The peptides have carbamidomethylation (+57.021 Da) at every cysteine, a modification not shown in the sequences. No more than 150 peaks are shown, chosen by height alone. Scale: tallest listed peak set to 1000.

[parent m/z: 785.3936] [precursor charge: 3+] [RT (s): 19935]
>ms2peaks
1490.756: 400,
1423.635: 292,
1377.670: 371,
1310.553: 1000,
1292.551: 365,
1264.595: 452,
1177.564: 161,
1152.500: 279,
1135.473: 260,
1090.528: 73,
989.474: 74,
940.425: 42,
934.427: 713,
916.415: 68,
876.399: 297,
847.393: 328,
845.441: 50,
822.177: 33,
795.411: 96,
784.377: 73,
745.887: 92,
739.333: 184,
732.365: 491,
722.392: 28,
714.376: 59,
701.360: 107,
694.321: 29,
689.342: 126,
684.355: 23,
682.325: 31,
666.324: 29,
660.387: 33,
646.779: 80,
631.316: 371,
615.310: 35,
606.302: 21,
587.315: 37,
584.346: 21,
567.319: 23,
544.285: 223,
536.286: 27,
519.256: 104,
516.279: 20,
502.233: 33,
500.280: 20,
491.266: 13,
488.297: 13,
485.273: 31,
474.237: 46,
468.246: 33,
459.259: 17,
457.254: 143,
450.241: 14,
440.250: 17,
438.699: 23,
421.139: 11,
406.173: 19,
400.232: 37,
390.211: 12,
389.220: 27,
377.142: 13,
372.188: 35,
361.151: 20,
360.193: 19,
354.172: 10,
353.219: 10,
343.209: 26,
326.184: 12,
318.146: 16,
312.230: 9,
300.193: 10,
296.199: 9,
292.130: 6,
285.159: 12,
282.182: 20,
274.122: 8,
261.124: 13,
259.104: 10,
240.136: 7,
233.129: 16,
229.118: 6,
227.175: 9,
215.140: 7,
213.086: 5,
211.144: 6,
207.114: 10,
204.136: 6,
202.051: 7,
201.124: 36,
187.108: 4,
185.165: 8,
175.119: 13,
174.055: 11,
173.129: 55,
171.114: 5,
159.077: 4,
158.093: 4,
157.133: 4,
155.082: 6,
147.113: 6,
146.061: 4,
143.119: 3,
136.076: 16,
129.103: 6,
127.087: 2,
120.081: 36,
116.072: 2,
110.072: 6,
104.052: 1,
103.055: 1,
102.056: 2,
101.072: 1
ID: FSGNLLVSLLGTW[Dioxidation]SDTSSGGPAR, fairly high, 90%
Calculated mass: 2353.1550 Da
Mass error: +1.7 ppm
Backbone bonds with an ion: 15 of 22
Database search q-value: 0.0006
Protein match: Protein transport protein Sec61 subunit alpha isoform 1 (SEC61A1, P61619)
Taxon: Homo sapiens
Neutral mass: 2353.159 Da
Peak annotations:
y(13) 1310.553
y(10) 934.427
y(8) 732.365
b(14)-NH3 1490.756
y(7) 631.316
y(13)-H2O 1292.551
y(9) 847.393
y(14) 1423.635
y(11) 1152.500
y(11)-NH3 1135.473
y(6) 544.285
y(5) 457.254
b(5) 519.256
y(13)-H2O²⁺ 646.779
y(10)-H2O 916.415
b(7)-NH3 714.376
int SL-CO 173.129
y(4) 400.232
int SL 201.124
immonium F 120.081
b(6)-NH3 615.310
int SGNL 372.188
b(5)-NH3 502.233
y(3) 343.209
int LVS-H2O 282.182
b(4) 406.173
a(5) 491.266
y(1) 175.119
y(3)-NH3 326.184
int W[Dioxidation]SD 421.139
a(2) 207.114
int LVS 300.193
int SGN 259.104
int LL 227.175
b(3)-H2O 274.122
b(3) 292.130
int GP 155.082
int LG 171.114
int GT 159.077
int VS 187.108
y(1)-NH3 158.093
int LG-CO 143.119
int GP-CO 127.087

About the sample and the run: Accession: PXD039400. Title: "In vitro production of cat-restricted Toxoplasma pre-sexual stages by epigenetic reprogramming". Species in the dataset: Homo sapiens and Toxoplasma gondii RH. The sample: strain: RH AP2XII-1 mAID / AP2XI-2 mAID; material: infected human foreskin fibroblast cells; genotype: AP2XII-1 and AP2XI-2 conditional double knockdown (auxin-inducible degron); treatment: indole-3-acetic acid (AP2 depletion); time: 48 h; medium: DMEM with 10% fetal bovine serum. Proteolysis: trypsin. Instrument: Q Exactive HF.